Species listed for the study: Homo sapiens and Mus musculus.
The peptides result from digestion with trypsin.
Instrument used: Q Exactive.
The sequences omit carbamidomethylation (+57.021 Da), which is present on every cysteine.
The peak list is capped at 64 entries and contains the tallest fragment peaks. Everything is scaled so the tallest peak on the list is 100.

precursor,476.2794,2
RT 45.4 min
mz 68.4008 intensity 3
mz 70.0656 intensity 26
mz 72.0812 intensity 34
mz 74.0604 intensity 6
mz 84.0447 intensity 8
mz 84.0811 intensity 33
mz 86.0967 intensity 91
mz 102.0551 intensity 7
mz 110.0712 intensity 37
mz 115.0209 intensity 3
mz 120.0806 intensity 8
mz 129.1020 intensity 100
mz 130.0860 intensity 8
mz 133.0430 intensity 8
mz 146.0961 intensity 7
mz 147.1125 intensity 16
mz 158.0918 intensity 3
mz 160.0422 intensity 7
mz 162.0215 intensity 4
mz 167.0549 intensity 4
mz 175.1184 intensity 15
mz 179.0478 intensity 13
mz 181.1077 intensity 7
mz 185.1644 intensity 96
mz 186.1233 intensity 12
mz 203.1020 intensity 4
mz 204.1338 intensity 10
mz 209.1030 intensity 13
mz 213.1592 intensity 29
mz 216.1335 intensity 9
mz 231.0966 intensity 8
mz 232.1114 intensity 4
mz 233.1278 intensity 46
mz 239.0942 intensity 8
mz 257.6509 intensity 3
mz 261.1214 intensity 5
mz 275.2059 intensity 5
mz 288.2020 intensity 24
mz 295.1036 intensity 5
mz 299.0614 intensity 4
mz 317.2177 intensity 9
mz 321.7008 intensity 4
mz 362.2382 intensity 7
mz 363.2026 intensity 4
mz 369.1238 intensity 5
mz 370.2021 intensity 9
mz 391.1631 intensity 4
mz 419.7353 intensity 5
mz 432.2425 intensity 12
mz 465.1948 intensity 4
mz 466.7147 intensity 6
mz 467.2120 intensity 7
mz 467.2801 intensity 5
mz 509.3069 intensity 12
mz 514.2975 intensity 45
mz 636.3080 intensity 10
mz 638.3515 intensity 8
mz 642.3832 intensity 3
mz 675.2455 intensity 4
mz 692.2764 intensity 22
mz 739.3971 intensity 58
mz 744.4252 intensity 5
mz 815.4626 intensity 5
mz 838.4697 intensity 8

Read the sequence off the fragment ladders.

At charge 2+, a precursor m/z of 476.2794 gives a neutral mass of 950.544 Da.

y ions: C-terminus first, starting mass water plus a proton (19.018):
y1 147.1125: +128.0947 = K
y2 275.2059: +128.0934 = K
y3 362.2382: +87.0323 = S
y4 509.3069: +147.0687 = F
y5 638.3515: +129.0446 = E
y6 739.3971: +101.0456 = T
y7 838.4697: +99.0726 = V
Last y ion to MH+: 113.08 = L/I

matched_peptide = LVTEFSKK; calculated_mass = 950.544 Da. The mass differences alone cannot distinguish L from I.

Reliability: high, 99%
Labelled peaks: {"72.0812": "Imm-V", "74.0604": "Imm-T", "84.0447": "Imm-E-H2O", "84.0811": "Imm-K-NH3", "86.0967": "Imm-L/I", "102.0551": "Imm-E", "120.0806": "Imm-F", "129.1020": "y1-H2O", "130.0860": "y1-NH3", "147.1125": "y1", "185.1644": "a2", "203.1020": "internal TE-CO", "213.1592": "b2", "216.1335": "internal SK", "231.0966": "internal TE", "275.2059": "y2", "362.2382": "y3", "363.2026": "internal FSK", "370.2021": "y6^2", "419.7353": "y7^2", "465.1948": "internal TEFS", "509.3069": "y4", "638.3515": "y5", "739.3971": "y6", "838.4697": "y7"}